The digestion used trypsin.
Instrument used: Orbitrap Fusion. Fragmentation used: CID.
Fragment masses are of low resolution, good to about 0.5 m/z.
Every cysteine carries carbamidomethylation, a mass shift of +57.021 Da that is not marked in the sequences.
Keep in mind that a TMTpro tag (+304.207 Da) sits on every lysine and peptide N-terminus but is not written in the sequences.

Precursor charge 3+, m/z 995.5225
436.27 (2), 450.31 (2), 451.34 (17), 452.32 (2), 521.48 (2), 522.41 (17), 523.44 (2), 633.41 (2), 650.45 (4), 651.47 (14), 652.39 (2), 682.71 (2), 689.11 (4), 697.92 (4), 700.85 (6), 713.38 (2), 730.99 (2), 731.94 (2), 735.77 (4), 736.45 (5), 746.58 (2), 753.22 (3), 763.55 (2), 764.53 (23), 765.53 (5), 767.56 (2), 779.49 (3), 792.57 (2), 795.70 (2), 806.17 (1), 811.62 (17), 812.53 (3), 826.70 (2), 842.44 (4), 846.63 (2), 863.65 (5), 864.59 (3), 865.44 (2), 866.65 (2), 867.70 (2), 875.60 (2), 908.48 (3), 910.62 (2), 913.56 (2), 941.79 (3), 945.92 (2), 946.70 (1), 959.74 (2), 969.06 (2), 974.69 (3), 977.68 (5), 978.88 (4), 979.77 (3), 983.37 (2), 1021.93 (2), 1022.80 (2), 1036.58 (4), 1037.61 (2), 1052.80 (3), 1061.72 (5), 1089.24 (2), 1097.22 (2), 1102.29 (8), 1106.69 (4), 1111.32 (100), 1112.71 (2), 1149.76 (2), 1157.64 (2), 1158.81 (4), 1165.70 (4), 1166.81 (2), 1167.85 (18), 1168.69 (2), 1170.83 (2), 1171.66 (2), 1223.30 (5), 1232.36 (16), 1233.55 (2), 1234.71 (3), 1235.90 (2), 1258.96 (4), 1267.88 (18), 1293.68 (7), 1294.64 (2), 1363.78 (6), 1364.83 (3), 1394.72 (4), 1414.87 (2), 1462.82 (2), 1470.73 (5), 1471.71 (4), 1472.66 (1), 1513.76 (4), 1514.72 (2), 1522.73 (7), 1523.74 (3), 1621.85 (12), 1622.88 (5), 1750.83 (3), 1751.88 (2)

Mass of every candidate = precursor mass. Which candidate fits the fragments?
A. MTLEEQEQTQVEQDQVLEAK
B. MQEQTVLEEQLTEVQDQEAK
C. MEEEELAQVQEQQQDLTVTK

A
Number of matched b and y ions: 27 for A, 7 for B and 9 for C.

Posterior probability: 0.99
Matched peaks:
- 451.34: y1
- 452.32: y1 isotope
- 522.41: y2
- 523.44: y2 isotope
- 650.45: b3
- 651.47: y3
- 652.39: y3 isotope
- 746.58: y4-H2O
- 764.53: y4
- 765.53: y4 isotope
- 779.49: b4
- 811.62: b11 2+
- 863.65: y5
- 864.59: y5 isotope
- 908.48: b5
- 1036.58: b6
- 1037.61: b6 isotope
- 1061.72: b15 2+
- 1106.69: y7
- 1111.32: b16 2+
- 1165.70: b7
- 1166.81: b7 isotope
- 1167.85: b17 2+
- 1232.36: b18 2+
- 1234.71: y8
- 1235.90: y8 isotope
- 1267.88: b19 2+
- 1293.68: b8
- 1294.64: b8 isotope
- 1363.78: y9
- 1364.83: y9 isotope
- 1394.72: b9
- 1462.82: y10
- 1522.73: b10
- 1523.74: b10 isotope
- 1621.85: b11
- 1622.88: b11 isotope
- 1750.83: b12
- 1751.88: b12 isotope